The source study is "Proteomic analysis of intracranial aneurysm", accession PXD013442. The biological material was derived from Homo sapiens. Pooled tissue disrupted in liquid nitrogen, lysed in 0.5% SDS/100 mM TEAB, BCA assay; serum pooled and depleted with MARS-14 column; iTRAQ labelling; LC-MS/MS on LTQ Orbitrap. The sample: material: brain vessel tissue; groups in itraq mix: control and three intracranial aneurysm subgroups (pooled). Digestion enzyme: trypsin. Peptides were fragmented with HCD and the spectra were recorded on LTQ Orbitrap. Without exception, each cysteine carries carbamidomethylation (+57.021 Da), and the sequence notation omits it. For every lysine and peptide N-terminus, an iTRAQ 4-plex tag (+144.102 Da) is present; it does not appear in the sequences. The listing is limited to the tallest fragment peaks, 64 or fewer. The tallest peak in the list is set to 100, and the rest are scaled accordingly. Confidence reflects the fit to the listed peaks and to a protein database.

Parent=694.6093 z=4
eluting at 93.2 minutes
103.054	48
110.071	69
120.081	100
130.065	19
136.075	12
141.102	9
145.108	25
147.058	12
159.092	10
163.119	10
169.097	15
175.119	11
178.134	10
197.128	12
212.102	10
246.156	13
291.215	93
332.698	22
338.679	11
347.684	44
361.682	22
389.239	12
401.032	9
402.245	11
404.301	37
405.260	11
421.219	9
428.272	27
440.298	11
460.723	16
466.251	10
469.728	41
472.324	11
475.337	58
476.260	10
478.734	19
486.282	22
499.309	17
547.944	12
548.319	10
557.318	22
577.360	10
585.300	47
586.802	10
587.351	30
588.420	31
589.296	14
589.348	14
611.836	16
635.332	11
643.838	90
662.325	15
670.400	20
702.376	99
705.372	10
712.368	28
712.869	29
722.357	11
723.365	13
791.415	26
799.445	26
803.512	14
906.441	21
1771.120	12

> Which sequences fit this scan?
TILDDLRAEDHFSVIDFNQNIR (near certain, 99%)

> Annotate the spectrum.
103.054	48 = ?
110.071	69 = imm. H
120.081	100 = imm. F
130.065	19 = ?
136.075	12 = ?
141.102	9 = ?
145.108	25 = whole tag
147.058	12 = ?
159.092	10 = ?
163.119	10 = ?
169.097	15 = ?
175.119	11 = y_1
178.134	10 = ?
197.128	12 = ?
212.102	10 = ?
246.156	13 = b_1
291.215	93 = ?
332.698	22 = ?
338.679	11 = ?
347.684	44 = ?
361.682	22 = ?
389.239	12 = ?
401.032	9 = ?
402.245	11 = y_3
404.301	37 = ?
405.260	11 = ?
421.219	9 = ?
428.272	27 = ?
440.298	11 = ?
460.723	16 = ?
466.251	10 = ?
469.728	41 = ?
472.324	11 = b_3
475.337	58 = ?
476.260	10 = ?
478.734	19 = ?
486.282	22 = b_7++
499.309	17 = ?
547.944	12 = ?
548.319	10 = ?
557.318	22 = ?
577.360	10 = ?
585.300	47 = ?
586.802	10 = ?
587.351	30 = b_4
588.420	31 = ?
589.296	14 = ?
589.348	14 = ?
611.836	16 = ?
635.332	11 = ?
643.838	90 = b_10++
662.325	15 = ?
670.400	20 = ?
702.376	99 = b_5
705.372	10 = ?
712.368	28 = b_11++
712.869	29 = b_11++ isotope
722.357	11 = ?
723.365	13 = ?
791.415	26 = y_6
799.445	26 = ?
803.512	14 = ?
906.441	21 = y_7
1771.120	12 = ?

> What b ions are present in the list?
b1, b3, b4, b5, b7, b10 and b11.

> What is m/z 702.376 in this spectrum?
It is b_5 at m/z 702.376: the first 5 residues (TILDD), charge 1+.

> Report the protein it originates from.
Inter-alpha-trypsin inhibitor heavy chain H2 (ITIH2, P19823), residues 335 to 356.